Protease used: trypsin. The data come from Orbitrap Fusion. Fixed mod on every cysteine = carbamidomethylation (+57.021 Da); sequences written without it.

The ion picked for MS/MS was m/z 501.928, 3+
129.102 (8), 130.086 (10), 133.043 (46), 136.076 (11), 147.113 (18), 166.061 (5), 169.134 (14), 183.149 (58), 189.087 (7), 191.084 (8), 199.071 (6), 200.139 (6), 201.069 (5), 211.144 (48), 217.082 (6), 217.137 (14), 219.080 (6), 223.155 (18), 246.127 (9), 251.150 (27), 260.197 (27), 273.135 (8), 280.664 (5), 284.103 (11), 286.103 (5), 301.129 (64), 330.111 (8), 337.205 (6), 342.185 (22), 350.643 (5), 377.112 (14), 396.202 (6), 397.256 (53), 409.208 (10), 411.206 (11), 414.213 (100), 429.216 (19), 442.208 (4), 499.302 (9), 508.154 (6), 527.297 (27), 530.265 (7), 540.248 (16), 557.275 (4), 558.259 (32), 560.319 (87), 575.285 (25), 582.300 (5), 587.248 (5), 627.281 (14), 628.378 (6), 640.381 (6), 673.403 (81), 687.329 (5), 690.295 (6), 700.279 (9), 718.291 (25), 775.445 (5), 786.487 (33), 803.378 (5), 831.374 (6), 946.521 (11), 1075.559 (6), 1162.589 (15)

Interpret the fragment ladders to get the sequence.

Since the precursor at m/z 501.928 has charge 3+, its neutral mass is 1502.762 Da.

y ions: C-terminus first, starting mass water plus a proton (19.018):
y1 147.113: +128.095 = K
y2 260.197: +113.084 = L/I
y3 397.256: +137.059 = H
y4 560.319: +163.063 = Y
y5 673.403: +113.084 = L/I
y6 786.487: +113.084 = L/I
y7 946.521: +160.034 = C(+57.02)
y8 1075.559: +129.038 = E
y9 1162.589: +87.030 = S
Mass difference, last y ion to MH+: 341.18 = a gap (residues unknown)

b ladder, read from the N-terminal end, beginning with a proton (1.007):
b2 211.144: +210.137 = tentatively L/I + P, order unknown
b3 342.185: +131.041 = M
b4 429.216: +87.031 = S
b5 558.259: +129.043 = E
b6 718.291: +160.032 = C(+57.02)
b7 831.374: +113.083 = L/I

Partial sequence: (210.137 Da)MSECLLYHLK. Read L as L or I.

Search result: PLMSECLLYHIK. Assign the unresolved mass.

The gap of 210.137 is PL, calculated 210.137.
Total: 1502.763 Da calculated, 1502.762 Da from the precursor.

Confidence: near certain
Assignments: y1-H2O 129.102, y1-NH3 130.086, immonium C(cam) 133.043, immonium Y 136.076, y1 147.113, a2 183.149, internal-SE-CO 189.087, internal-MS-CO 191.084, internal-SE-H2O 199.071, internal-MS-H2O 201.069, b2 211.144, internal-SE 217.082, internal-MS 219.080, internal-HI-CO 223.155, internal-HI 251.150, y2 260.197, internal-YH-CO 273.135, y4++ 280.664, internal-YH 301.129, y5++ 337.205, b3 342.185, internal-SEC 377.112, y3 397.256, b4-H2O 411.206, internal-LYH 414.213, b4 429.216, internal-MSEC 508.154, internal-LLYH 527.297, a5 530.265, b5-H2O 540.248, b5 558.259, y4 560.319, y5 673.403, a6 690.295, b6-H2O 700.279, b6 718.291, y6 786.487, a7 803.378, b7 831.374, y7 946.521, y8 1075.559, y9 1162.589